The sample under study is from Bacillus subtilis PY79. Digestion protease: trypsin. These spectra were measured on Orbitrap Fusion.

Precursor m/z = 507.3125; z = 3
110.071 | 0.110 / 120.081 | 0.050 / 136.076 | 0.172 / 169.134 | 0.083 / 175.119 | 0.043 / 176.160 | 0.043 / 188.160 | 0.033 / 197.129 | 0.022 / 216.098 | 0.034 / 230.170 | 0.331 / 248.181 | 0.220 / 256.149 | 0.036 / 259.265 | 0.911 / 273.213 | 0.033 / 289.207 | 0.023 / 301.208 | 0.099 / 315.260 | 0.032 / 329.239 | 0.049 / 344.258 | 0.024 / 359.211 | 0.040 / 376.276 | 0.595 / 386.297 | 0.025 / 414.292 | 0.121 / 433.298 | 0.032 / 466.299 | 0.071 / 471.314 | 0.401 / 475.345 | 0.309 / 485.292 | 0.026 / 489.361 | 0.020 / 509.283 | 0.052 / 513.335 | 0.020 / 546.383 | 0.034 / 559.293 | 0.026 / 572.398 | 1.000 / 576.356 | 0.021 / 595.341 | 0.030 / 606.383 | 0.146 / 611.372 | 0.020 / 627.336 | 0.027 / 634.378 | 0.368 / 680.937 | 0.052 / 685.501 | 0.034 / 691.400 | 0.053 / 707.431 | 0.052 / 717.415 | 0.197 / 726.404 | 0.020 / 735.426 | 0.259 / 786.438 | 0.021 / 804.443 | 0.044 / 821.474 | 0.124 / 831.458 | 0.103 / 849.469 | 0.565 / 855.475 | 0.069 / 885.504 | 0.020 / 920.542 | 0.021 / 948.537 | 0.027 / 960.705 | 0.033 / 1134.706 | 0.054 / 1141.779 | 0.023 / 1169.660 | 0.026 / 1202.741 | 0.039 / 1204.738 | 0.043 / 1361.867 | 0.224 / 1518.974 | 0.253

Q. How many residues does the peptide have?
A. 10 residues.

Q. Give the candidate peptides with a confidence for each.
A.
#1 [+229.1629]-ALGYTNVPVK[+229.1629] (prob. 99%)

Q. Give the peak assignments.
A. {"y3": 572.398, "y1": 376.276, "b6": 849.469, "b3": 471.314, "b4": 634.378, "whole tag": 230.170, "y2": 475.345, "b5": 735.426, "b5-H2O": 717.415, "imm(Y)": 136.076, "a4": 606.383, "a6": 821.474, "b2": 414.292, "b6-H2O": 831.458, "b1": 301.208, "int VP-CO": 169.134, "a5": 707.431, "int TN": 216.098, "a1": 273.213, "b7": 948.537, "a2": 386.297, "int VP": 197.129, "a7": 920.542}

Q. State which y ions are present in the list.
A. y1, y2 and y3.

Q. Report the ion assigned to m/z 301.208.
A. The peak at m/z 301.208 comes from b1, that is, the first residue (A), charge 1+.

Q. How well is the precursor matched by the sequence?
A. The computed m/z is 507.3131; the error is therefore -1.2 ppm.